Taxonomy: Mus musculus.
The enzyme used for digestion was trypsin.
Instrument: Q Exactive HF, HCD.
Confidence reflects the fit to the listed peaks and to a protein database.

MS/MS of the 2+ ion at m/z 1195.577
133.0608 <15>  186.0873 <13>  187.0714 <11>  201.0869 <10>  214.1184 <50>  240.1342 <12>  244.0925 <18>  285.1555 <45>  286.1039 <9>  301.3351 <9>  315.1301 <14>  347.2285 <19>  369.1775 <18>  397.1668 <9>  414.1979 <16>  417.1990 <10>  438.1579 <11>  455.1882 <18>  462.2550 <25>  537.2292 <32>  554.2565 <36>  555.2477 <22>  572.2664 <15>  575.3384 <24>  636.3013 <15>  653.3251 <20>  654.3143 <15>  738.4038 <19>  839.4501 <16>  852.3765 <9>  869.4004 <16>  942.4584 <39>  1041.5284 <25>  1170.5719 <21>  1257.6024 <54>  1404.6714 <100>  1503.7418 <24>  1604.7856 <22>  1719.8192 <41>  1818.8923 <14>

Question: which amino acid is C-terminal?
Lysine (K).

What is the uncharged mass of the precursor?
Computed: 2389.139 Da. Method: (m/z − 1.00728) × 2.

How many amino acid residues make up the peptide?
Peptide length = 22 residues.

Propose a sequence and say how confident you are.
VNAEGTVDTVFSEVCTYLDSLK (prob. 99%)

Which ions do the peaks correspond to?
int(NA) at 186.0873 | int(EG) at 187.0714 | int(AE) at 201.0869 | b2 at 214.1184 | b3 at 285.1555 | int(NAE) at 315.1301 | y3 at 347.2285 | b4-NH3 at 397.1668 | b4 at 414.1979 | int(TVDT) at 417.1990 | y4 at 462.2550 | b6-H2O at 554.2565 | b6 at 572.2664 | y5 at 575.3384 | b7-H2O at 653.3251 | b7-NH3 at 654.3143 | y6 at 738.4038 | y7 at 839.4501 | b9-H2O at 869.4004 | y8 at 942.4584 | y9 at 1041.5284 | y10 at 1170.5719 | y11 at 1257.6024 | y12 at 1404.6714 | y13 at 1503.7418 | y14 at 1604.7856 | y15 at 1719.8192 | y16 at 1818.8923

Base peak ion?
m/z: 1404.6714 | Ion: y12 | Description: the last 12 residues (FSEVCTYLDSLK), charge 1+

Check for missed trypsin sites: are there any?
There are none.

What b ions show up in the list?
b2, b3, b4 and b6.

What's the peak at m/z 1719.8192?
The peak at m/z 1719.8192 belongs to y15, i.e. the last 15 residues (DTVFSEVCTYLDSLK), charge 1+.